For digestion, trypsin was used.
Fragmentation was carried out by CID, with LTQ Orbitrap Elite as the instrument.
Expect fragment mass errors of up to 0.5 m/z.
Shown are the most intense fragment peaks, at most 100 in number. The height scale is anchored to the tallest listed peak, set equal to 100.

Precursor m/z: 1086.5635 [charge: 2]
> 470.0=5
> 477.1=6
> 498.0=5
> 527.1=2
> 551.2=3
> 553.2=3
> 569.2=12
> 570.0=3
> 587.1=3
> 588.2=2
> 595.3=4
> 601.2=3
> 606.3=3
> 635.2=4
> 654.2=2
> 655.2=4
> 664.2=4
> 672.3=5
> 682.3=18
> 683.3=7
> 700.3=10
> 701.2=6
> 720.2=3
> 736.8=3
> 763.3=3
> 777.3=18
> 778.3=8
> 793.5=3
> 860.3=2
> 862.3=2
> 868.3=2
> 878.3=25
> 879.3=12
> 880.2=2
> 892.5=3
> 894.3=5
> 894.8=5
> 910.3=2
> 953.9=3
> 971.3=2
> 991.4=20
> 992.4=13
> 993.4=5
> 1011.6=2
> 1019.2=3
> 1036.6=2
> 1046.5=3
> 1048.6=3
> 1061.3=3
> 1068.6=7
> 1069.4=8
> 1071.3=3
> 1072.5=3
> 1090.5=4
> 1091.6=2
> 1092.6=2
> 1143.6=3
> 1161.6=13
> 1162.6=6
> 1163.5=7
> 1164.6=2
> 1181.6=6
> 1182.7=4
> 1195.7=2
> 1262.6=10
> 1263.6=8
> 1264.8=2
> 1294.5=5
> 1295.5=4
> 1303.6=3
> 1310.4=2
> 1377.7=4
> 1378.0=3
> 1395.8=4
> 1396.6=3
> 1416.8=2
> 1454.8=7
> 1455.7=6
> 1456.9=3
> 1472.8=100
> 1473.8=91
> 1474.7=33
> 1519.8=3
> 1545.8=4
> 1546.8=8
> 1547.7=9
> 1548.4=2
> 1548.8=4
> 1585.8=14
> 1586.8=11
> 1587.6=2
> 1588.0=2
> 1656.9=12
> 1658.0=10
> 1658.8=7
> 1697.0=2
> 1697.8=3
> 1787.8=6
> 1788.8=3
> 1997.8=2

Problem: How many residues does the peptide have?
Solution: 22 amino acid residues.

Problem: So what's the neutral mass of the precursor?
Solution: The value is 2171.112 Da, the product of (m/z − 1.00728) and 2.

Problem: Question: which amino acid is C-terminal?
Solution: R = arginine.

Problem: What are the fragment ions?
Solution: 477.1 is y5 | 569.2 is b6-H2O | 570.0 is b6-H2O iso1 | 606.3 is y6 | 672.3 is a7 | 682.3 is b7-H2O | 700.3 is b7 | 701.2 is b7 iso1 | 720.2 is y7 | 777.3 is y8 | 778.3 is y8 iso1 | 793.5 is y16++ | 860.3 is y9-H2O | 878.3 is y9 | 879.3 is y9 iso1 | 892.5 is b9-H2O | 991.4 is y10 | 992.4 is y10 iso1 | 1011.6 is b10 | 1072.5 is y11-H2O | 1090.5 is y11 | 1091.6 is y11 iso1 | 1143.6 is y12-H2O | 1161.6 is y12 | 1162.6 is y12 iso1 | 1163.5 is b12-H2O | 1164.6 is b12-H2O iso1 | 1181.6 is b12 | 1182.7 is b12 iso1 | 1262.6 is y13 | 1263.6 is y13 iso1 | 1377.7 is b14-H2O | 1395.8 is b14 | 1396.6 is b14 iso1 | 1454.8 is y15-H2O | 1472.8 is y15 | 1473.8 is y15 iso1 | 1585.8 is y16 | 1586.8 is y16 iso1 | 1656.9 is y17 | 1658.0 is y17 iso1

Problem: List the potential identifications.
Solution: ETEGVALPLTAVLTGNEGSSAR (99%)

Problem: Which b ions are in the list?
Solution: b7, b10, b12 and b14.